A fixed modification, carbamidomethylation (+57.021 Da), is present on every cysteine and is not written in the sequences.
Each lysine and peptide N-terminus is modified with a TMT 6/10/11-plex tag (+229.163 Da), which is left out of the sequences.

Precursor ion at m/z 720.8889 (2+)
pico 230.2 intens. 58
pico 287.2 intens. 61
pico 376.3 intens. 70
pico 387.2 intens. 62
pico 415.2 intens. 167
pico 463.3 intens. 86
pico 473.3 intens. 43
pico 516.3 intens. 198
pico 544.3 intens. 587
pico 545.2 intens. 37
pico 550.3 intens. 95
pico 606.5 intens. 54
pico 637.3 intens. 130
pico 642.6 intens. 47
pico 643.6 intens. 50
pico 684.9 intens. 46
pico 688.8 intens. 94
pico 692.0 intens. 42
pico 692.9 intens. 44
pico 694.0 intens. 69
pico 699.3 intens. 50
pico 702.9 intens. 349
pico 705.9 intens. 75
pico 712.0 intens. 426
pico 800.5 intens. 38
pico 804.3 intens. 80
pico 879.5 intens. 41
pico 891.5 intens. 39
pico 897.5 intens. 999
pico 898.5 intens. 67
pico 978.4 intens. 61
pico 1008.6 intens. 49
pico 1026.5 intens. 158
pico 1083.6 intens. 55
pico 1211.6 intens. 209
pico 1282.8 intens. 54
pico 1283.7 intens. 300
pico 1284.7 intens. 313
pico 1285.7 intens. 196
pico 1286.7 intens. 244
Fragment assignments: 376.3 (y1 +K), 463.3 (y2 +S), 550.3 (y3 +S), 637.3 (y4 +S), 800.5 (y5 +Y), 897.5 (y6 +P), 1026.5 (y7 +E), 287.2 (b1 +G), 415.2 (b2 +Q), 544.3 (b3 +E), 804.3 (b5 +PY), 891.5 (b6 +S), 978.4 (b7 +S), 879.5 (y6-H2O), 1008.6 (y7-H2O), 387.2 (a2), 516.3 (a3), 712.0 (precursor-H2O^2), 545.2 (b3 M+1), 898.5 (y6 M+1)
Top hit: GQEPYSSSK (confidence 0.99)
Chemical formula: C57[13C]8H103N13[15N]2O21
Calculated mass: 1439.7662 Da
Backbone bonds with an ion: 8 of 8
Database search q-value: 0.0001
Species: Rattus norvegicus
Precursor neutral mass: 1439.763 Da
Stretches of unproven order: none

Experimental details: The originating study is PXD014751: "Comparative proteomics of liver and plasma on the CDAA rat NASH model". This one is from Rattus norvegicus. Sample conditions: strain: Han Wistar (RjHan:WI); time: 12 weeks on diet; diet: CDAA and CSAA animals mixed in one TMT plex. The proteins had been digested by trypsin. MS2 spectra: CID, acquired on Orbitrap Fusion Lumos. Fragment m/z values are accurate only to about 0.5.